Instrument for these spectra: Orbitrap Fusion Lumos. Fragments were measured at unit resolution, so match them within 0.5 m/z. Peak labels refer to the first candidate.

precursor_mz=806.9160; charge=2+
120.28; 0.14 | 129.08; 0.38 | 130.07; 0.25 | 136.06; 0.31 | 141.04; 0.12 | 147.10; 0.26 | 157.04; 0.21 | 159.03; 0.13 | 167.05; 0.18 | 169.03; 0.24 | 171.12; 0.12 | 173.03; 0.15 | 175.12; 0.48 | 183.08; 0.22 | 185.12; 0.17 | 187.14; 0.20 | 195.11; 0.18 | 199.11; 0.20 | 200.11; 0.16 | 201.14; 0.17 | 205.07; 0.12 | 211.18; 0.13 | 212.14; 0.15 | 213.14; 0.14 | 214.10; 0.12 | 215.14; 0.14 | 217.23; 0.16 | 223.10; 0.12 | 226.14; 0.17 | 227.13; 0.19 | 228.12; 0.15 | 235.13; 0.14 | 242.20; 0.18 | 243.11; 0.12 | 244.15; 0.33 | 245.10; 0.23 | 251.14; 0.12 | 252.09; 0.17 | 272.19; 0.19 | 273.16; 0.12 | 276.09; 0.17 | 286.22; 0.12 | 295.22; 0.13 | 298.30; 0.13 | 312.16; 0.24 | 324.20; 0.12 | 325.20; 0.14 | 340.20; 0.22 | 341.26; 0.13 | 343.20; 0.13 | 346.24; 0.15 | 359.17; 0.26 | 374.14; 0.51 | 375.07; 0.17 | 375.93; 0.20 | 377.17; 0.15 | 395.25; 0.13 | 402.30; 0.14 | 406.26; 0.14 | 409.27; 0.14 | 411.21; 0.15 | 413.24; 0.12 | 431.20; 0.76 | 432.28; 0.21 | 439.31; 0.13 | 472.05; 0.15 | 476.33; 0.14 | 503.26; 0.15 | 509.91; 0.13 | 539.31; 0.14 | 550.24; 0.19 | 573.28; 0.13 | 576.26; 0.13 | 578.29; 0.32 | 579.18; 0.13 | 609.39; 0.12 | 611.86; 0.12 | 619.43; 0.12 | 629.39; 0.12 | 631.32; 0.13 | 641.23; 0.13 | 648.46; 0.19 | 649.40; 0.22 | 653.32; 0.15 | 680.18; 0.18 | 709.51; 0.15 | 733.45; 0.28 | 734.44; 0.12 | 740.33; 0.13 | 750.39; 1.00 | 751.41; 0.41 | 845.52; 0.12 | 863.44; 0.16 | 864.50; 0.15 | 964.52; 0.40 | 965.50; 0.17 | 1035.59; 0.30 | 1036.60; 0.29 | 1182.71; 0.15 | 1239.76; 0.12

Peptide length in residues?
The peptide has 14 residues.

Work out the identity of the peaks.
175.12 → y1 +R
312.16 → y2 +H
411.21 → y3 +V
539.31 → y4 +Q
653.32 → y5 +N
964.52 → y8 +TLP
1035.59 → y9 +A
1182.71 → y10 +F
1239.76 → y11 +G
374.14 → b3 +[Dehydrated]-EYV
431.20 → b4 +G
578.29 → b5 +F
649.40 → b6 +A
413.24 → b4-H2O
631.32 → b6-H2O
346.24 → a3
550.24 → a5
750.39 → y6 or b7
845.52 → b8-H2O or y7-H2O
863.44 → y7 or b8
136.06 → Y immonium
375.07 → b3 isotope
432.28 → b4 isotope
579.18 → b5 isotope
965.50 → y8 isotope

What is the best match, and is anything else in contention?
1) [Dehydrated]-EYVGFATLPNQVHR (prob. 99%)

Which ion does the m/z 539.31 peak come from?
The signal at m/z 539.31 is annotated y4: the last 4 residues (QVHR), charge 1+.

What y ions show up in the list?
y1, y2, y3, y4, y5, y8, y9, y10 and y11.